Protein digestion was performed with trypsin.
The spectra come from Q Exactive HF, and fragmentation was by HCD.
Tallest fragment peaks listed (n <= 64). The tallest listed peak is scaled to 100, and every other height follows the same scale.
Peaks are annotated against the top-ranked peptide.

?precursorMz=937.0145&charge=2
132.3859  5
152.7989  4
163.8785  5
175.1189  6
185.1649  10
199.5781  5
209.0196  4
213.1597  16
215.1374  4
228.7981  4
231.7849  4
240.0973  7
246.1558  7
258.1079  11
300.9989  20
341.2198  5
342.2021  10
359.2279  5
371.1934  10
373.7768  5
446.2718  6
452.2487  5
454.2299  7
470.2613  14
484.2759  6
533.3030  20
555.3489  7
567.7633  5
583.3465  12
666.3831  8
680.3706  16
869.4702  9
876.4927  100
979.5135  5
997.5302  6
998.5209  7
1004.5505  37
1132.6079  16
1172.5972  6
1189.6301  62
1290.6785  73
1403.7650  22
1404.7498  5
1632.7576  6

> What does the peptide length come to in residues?
Its length is 16 residues.

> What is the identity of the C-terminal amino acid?
Arginine, written R.

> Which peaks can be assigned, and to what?
175.1189  y1 +R
246.1558  y2 +A
446.2718  y3 +K[+72.0211]
533.3030  y4 +S
680.3706  y5 +F
876.4927  y7 +PV
1004.5505  y8 +Q
1132.6079  y9 +Q
1189.6301  y10 +G
1290.6785  y11 +T
1403.7650  y12 +L
213.1597  b2 +VL
342.2021  b3 +E
470.2613  b4 +Q
583.3465  b5 +L
869.4702  b8 +TGQ
997.5302  b9 +Q
1172.5972  y10-NH3
452.2487  b4-H2O
666.3831  b6-H2O
979.5135  b9-H2O
185.1649  a2
555.3489  a5
215.1374  internal LT
240.0973  internal EQ-H2O
258.1079  internal EQ
371.1934  internal LEQ
484.2759  internal LEQL

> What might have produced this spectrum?
VLEQLTGQQPVFSK[+72.0211]AR [0.90]

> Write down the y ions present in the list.
y1, y2, y3, y4, y5, y7, y8, y9, y10, y11 and y12.